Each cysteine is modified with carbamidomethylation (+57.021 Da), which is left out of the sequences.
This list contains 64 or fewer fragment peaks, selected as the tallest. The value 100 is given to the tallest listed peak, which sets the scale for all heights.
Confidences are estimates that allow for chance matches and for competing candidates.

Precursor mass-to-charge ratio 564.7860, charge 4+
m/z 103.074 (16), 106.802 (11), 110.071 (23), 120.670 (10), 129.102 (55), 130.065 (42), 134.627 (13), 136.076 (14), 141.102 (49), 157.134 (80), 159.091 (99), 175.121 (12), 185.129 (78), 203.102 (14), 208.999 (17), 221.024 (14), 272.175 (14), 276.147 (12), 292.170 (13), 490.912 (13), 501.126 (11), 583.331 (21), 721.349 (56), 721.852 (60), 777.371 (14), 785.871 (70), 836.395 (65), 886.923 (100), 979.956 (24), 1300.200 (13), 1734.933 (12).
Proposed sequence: IAIWTTECENREAVTHIGR
Confidence: 90%
Chemical formula: C96H154N30O31S | Theoretical neutral mass: 2255.1117 Da | Precursor mass error: +1.4 ppm | Bond coverage: 8 of 18 | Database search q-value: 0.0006 | Neutral mass: 2255.115 Da
Fragment annotation: y(15)^2 (886.923), Imm-W (159.091), a(2) (157.134), b(2) (185.129), y(13)^2 (785.871), y(14)^2 (836.395), y(12)^2 M+1 (721.852), y(12)^2 (721.349), y(16)^2 (979.956), Imm-H (110.071), y(5) (583.331), y(13)-17^2 (777.371), internal TT (203.102), y(5)^2 (292.170), y(1) (175.121)

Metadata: The sample was prepared from Homo sapiens. Conditions of this sample: run type: fraction series; material: kidney cortex biopsy, pooled; fraction: gel slice 18. Protease for the digest: trypsin. Recorded on Q Exactive HF.